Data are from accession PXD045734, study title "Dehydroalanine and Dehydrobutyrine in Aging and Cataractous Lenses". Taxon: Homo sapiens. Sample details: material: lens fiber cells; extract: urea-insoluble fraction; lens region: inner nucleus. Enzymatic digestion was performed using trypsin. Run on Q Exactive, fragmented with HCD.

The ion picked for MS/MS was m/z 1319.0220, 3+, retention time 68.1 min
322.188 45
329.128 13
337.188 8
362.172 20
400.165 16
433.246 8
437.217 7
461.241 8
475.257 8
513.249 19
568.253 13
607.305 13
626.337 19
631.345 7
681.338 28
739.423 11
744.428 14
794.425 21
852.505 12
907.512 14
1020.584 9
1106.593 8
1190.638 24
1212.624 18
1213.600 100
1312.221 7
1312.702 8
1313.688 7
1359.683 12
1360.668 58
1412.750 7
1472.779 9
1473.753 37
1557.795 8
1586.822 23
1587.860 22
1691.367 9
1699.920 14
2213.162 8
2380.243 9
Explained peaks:
322.188  y2+ +FR
437.217  y3+ +N[+0.9840]
1213.600  y10+
607.305  y10++
1360.668  y11+ +F
1473.753  y12+ +L
1586.822  y13+ +L
1699.920  y14+ +L
1106.593  y19++
2380.243  y21+ +PA
1190.638  y21++
362.172  b3+ +FVD
461.241  b4+ +V
631.345  b6+ +LG
744.428  b7+ +L
1313.688  b12-H2O+
433.246  a4+
1312.702  prec-H2O+++
329.128  int. PAC[+57.0215]
337.188  int. PAPA
400.165  int. APAC[+57.0215]
513.249  int. PAC[+57.0215]AL
568.253  int. PAPAC[+57.0215]A
626.337  int. PAC[+57.0215]ALL
Rank 1: FVDVLGLEEESLGSVPAPAC[+57.0215]ALLLLFPLTAQHEN[+0.9840]FR selected as M+1 (0.60); something else (0.40)